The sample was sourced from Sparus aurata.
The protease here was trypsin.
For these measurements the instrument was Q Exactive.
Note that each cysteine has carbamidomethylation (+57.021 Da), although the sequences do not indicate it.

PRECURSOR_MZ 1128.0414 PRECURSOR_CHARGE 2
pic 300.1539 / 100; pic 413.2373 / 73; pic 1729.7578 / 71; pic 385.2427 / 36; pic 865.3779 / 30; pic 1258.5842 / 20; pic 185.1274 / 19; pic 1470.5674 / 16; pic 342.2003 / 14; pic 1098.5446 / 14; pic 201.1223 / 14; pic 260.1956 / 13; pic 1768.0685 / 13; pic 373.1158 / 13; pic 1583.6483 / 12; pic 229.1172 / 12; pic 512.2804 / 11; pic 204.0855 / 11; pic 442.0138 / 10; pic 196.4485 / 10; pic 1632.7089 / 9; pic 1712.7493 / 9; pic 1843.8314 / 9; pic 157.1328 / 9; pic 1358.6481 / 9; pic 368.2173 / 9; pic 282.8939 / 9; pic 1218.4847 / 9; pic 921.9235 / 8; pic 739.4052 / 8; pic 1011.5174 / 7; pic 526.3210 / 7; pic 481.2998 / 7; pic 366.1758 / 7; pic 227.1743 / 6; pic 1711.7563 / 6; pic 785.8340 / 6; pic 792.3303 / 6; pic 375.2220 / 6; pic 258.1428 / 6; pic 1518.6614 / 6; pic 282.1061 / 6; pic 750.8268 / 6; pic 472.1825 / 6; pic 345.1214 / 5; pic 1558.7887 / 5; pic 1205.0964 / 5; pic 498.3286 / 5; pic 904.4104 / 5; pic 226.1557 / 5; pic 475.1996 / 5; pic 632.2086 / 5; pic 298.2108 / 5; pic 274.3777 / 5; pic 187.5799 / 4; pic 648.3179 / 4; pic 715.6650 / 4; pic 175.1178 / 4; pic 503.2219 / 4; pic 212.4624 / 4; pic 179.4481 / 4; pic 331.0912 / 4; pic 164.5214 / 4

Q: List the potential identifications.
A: {"ALDILPDCVCSSANNLHDIK": 0.99}

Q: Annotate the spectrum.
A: a(2)+ 157.13; b(2)+ 185.13; internal LD-CO 201.12; internal IL 227.17; internal LD 229.12; y(2)+ 260.20; b(3)+ 300.15; internal LDI 342.20; internal LHD 366.18; internal PDC 373.12; y(3)+ 375.22; a(4)+ 385.24; b(4)+ 413.24; internal PDCV 472.18; a(5)+ 498.33; y(4)+ 512.28; b(5)+ 526.32; y(6)+ 739.41; y(13)-NH3++ 750.83; y(15)++ 865.38; y(16)++ 921.92; y(9)+ 1011.52; y(10)+ 1098.54; y(11)+ 1258.58; y(14)+ 1632.71; y(15)-H2O+ 1711.76; y(15)-H2O+ M+1 1712.75; y(15)+ 1729.76

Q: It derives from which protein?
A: T-complex protein 1 subunit theta (CCT8, A0A671WRU4), residues 139 to 158.

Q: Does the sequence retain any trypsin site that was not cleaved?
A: Count: 0.

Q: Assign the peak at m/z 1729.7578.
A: m/z 1729.7578 = y(15)+; the last 15 residues (PDCVCSSANNLHDIK), charge 1+.

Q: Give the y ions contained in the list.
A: y2, y3, y4, y6, y9, y10, y11, y14, y15 and y16.